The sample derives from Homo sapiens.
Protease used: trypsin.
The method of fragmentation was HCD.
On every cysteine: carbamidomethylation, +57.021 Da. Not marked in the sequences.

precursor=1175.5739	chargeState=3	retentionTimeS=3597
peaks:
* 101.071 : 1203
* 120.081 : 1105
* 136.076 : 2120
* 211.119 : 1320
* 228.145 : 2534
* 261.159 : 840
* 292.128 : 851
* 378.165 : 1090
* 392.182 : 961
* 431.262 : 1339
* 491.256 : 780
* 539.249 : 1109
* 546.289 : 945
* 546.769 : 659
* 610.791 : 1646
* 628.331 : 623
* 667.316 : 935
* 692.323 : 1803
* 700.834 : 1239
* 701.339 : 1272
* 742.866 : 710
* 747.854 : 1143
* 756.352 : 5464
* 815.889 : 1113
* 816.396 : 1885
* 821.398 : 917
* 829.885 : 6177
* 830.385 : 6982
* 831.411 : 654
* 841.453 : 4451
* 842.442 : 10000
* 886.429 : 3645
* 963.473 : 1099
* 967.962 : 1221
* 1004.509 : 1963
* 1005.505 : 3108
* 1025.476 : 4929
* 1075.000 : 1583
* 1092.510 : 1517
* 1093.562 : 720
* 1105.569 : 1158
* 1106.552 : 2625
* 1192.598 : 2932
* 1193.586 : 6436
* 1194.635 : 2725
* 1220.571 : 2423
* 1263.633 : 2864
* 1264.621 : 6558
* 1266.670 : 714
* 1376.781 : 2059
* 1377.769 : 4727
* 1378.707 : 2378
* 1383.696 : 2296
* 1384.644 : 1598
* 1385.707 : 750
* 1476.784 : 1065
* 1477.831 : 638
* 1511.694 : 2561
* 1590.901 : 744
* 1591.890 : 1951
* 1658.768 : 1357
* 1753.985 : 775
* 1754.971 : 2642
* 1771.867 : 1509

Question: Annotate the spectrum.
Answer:
immonium Q: 101.071
immonium F: 120.081
immonium Y: 136.076
b2-NH3: 211.119
b2: 228.145
internal-FL: 261.159
internal-QY: 292.128
internal-TFE: 378.165
internal-LYD: 392.182
y4: 431.262
internal-FLYD: 539.249
b11(2+): 610.791
b12(2+): 692.323
b13(2+): 756.352
b14(2+): 829.885
b14(2+) M+1: 830.385
y8: 841.453
b15(2+): 886.429
b9: 963.473
b16(2+): 967.962
y9: 1004.509
b17(2+): 1025.476
b18(2+): 1075.000
b10: 1092.510
y10: 1105.569
y11: 1192.598
b11: 1220.571
y12: 1263.633
b13: 1511.694
b14: 1658.768

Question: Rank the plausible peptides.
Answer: ARPGM[+15.9949]VSTFEQYQFLYDVIASTYPAQNGQVK, secure

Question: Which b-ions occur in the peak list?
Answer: b2, b9, b10, b11, b12, b13, b14, b15, b16, b17 and b18.

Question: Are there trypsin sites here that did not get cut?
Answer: No missed sites.

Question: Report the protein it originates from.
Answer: Receptor-type tyrosine-protein phosphatase C (PTPRC, P08575), residues 1207 to 1237.